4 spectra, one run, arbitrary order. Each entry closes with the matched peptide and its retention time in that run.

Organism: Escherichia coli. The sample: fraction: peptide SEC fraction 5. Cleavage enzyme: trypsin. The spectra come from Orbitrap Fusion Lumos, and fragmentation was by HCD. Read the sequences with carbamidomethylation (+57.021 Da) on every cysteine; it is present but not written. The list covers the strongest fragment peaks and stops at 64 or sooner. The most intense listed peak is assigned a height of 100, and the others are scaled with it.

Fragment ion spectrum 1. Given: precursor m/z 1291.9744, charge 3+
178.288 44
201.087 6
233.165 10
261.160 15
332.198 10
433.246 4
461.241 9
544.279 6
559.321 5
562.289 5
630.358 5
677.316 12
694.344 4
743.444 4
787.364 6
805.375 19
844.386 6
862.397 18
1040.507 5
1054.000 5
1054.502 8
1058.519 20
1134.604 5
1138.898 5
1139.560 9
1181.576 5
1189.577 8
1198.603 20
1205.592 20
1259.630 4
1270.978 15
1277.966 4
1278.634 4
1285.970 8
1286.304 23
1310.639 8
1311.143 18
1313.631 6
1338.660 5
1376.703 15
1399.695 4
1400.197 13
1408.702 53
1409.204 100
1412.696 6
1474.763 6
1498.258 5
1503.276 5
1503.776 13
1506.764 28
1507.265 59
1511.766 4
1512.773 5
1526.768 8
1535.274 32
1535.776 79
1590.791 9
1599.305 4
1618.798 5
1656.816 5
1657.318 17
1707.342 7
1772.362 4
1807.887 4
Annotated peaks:
  559.321 y5
  630.358 y6 +A
  743.444 y7 +L
  1198.603 y11
  1313.631 y12 +D
  1412.696 y13 +V
  1511.766 y14 +V
  1054.000 y19 2+
  1189.577 y22 2+ +TAV
  1310.639 y24 2+ +EI
  1408.702 y26 2+ +PV
  1506.764 y28 2+ +PV
  1535.274 y29 2+ +G
  1599.305 y30 2+ +Q
  1656.816 y31 2+ +D
  1707.342 y32 2+ +T
  261.160 b2 +FL
  332.198 b3 +A
  461.241 b4 +E
  562.289 b5 +T
  677.316 b6 +D
  805.375 b7 +Q
  862.397 b8 +G
  1058.519 b10 +PV
  1338.660 b25 2+
  1134.604 y11-CH4SO
  1181.576 y11-NH3
  1278.634 y24-CH4SO 2+
  1376.703 y26-CH4SO 2+
  1399.695 y26-H2O 2+
  1400.197 y26-NH3 2+
  1474.763 y28-CH4SO 2+
  1498.258 y28-NH3 2+
  1503.276 y29-CH4SO 2+
  1526.768 y29-NH3 2+
  1590.791 y30-NH3 2+
  544.279 b5-H2O
  787.364 b7-H2O
  844.386 b8-H2O
  1040.507 b10-H2O
  233.165 a2
  433.246 a4
  1285.970 precursor-H2O 3+
  1286.304 precursor-NH3 3+
  201.087 internal AE
  1054.502 y19 2+ isotope
  1311.143 y24 2+ isotope
  1409.204 y26 2+ isotope
  1503.776 y29-CH4SO 2+ isotope
  1507.265 y28 2+ isotope
  1512.773 y14 isotope
  1535.776 y29 2+ isotope
  1657.318 y31 2+ isotope
First choice: FLAETDQGPVPVEITAVEDDHVVVDGNHM(+15.99)LAGQNLK
How sure: 0.99
Eluted at 34.6 min

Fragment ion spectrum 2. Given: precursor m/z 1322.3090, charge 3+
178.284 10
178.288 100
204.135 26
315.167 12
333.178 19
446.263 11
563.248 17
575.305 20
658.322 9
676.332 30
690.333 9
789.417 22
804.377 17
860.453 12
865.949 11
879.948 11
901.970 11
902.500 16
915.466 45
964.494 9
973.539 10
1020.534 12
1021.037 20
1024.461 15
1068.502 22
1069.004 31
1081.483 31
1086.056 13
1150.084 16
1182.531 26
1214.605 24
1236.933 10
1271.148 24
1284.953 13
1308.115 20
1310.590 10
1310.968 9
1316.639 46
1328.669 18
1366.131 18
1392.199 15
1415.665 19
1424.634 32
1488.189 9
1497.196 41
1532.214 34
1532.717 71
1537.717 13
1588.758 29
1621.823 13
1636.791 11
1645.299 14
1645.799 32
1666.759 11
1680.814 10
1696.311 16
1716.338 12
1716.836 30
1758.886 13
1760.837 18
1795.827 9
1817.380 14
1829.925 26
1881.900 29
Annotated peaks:
  204.135 y2 +GK
  333.178 y3 +E
  446.263 y4 +I
  575.305 y5 +E
  690.333 y6 +D
  804.377 y7 +N
  1024.461 y9 +GY
  1081.483 y10 +G
  1182.531 y11 +T
  1310.590 y12 +Q
  1424.634 y13 +N
  1537.717 y14 +I
  1666.759 y15 +E
  1068.502 y19 2+
  1308.115 y23 2+
  1532.214 y27 2+
  1588.758 y28 2+ +L
  1645.299 y29 2+ +L
  1680.814 y30 2+ +A
  1716.338 y31 2+ +A
  676.332 b7
  789.417 b8 +L
  902.500 b9 +L
  973.539 b10 +A
  1621.823 b15
  1758.886 b16 +H
  879.948 b16 2+
  1829.925 b17 +A
  915.466 b17 2+
  1020.534 b19 2+ +PL
  1086.056 b20 2+ +M
  1150.084 b21 2+ +Q
  1214.605 b22 2+ +E
  1271.148 b23 2+ +I
  1392.199 b25 2+ +NQ
  315.167 y3-H2O
  1488.189 y26-NH3 2+
  1636.791 y29-NH3 2+
  658.322 b7-H2O
  1316.639 precursor-NH3 3+
  1021.037 b19 2+ isotope
  1069.004 y19 2+ isotope
  1532.717 y27 2+ isotope
  1645.799 y29 2+ isotope
  1716.836 y31 2+ isotope
First choice: IGSFEAALLAYVDRDHAPLMQEINQTGGYNDEIEGK
How sure: 0.99
Eluted at 60.0 min

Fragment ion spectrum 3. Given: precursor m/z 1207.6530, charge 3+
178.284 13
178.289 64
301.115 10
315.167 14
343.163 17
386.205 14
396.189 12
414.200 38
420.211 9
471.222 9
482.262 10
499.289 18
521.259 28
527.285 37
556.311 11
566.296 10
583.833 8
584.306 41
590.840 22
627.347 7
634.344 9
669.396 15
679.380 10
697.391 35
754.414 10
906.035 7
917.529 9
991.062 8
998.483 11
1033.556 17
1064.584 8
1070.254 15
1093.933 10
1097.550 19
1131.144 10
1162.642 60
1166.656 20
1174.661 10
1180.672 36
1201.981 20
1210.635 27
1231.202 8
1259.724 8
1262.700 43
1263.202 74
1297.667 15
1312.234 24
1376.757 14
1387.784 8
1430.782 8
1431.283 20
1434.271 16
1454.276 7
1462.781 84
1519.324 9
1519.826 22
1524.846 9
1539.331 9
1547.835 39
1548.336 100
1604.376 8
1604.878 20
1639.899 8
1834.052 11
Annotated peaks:
  420.211 y4
  521.259 y5 +T
  634.344 y6 +I
  1033.556 y10
  1259.724 y12 +LL
  1387.784 y13 +Q
  1524.846 y14 +H
  1834.052 y17 +PVL
  917.529 y17 2+
  991.062 y18 2+ +F
  1064.584 y19 2+ +M(+15.99)
  1162.642 y21 2+ +PV
  1262.700 y23 2+ +LS
  1312.234 y24 2+ +V
  1376.757 y25 2+ +E
  1434.271 y26 2+ +D
  1462.781 y27 2+ +G
  1519.324 y28 2+ +I
  1547.835 y29 2+ +G
  1604.376 y30 2+ +L
  1639.899 y31 2+ +A
  343.163 b4
  414.200 b5 +A
  527.285 b6 +L
  584.306 b7 +G
  697.391 b8 +I
  754.414 b9 +G
  998.483 b11 +DE
  1097.550 b12 +V
  1210.635 b13 +L
  1297.667 b14 +S
  1430.782 y27-CH4SO 2+
  1454.276 y27-NH3 2+
  1539.331 y29-NH3 2+
  396.189 b5-H2O
  566.296 b7-H2O
  679.380 b8-H2O
  315.167 a4
  386.205 a5
  499.289 a6
  556.311 a7
  669.396 a8
  1201.981 precursor-NH3 3+
  1263.202 y23 2+ isotope
  1431.283 y27-CH4SO 2+ isotope
  1519.826 y28 2+ isotope
  1548.336 y29 2+ isotope
  1604.878 y30 2+ isotope
First choice: GGDIALGIGDEVLSPVM(+15.99)FPVLHQLLGQTLITTDGK
How sure: 0.99
Eluted at 92.3 min

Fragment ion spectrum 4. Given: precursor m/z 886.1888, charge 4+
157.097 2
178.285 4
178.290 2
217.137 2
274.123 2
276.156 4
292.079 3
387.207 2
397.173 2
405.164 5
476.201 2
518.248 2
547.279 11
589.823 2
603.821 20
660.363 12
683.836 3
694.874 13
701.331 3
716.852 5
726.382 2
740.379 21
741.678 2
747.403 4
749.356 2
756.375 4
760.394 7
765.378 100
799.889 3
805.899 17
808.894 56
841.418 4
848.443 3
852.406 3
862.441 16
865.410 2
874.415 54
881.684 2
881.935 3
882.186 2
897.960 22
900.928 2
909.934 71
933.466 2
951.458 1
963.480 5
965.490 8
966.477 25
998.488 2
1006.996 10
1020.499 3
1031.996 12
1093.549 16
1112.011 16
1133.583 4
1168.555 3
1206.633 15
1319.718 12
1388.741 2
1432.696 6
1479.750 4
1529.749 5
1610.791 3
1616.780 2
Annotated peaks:
  276.156 y2 +EK
  660.363 y5 +IRD
  747.403 y6 +S
  933.466 y8 +AD
  1020.499 y9 +S
  1133.583 y10 +L
  1432.696 y13 +PSD
  716.852 y13 2+
  1529.749 y14 +P
  765.378 y14 2+
  1616.780 y15 +S
  808.894 y15 2+
  874.415 y16 2+ +M
  909.934 y17 2+ +A
  966.477 y18 2+ +I
  1031.996 y19 2+ +M
  1112.011 y20 2+ +C
  741.678 y20 3+
  1168.555 y21 2+ +L
  852.406 b7
  965.490 b8 +L
  1093.549 b9 +Q
  1206.633 b10 +I
  603.821 b10 2+
  1319.718 b11 +L
  1479.750 b12 +C
  740.379 b12 2+
  1610.791 b13 +M
  805.899 b13 2+
  897.960 b15 2+ +IA
  963.480 b16 2+ +M
  1006.996 b17 2+ +S
  756.375 y14-H2O 2+
  799.889 y15-H2O 2+
  865.410 y16-H2O 2+
  900.928 y17-H2O 2+
  998.488 b17-NH3 2+
  881.684 precursor-H2O 4+
  881.935 precursor-NH3 4+
  274.123 internal LC
  292.079 internal CM
  387.207 internal ILC
  397.173 internal PPSD
  405.164 internal LCM
  476.201 internal CMIA
  518.248 internal ILCM
  882.186 precursor-NH3 4+ isotope
First choice: DMIQNHLLQILCMIAMSPPSDLSADSIRDEK
How sure: 0.99
Eluted at 89.9 min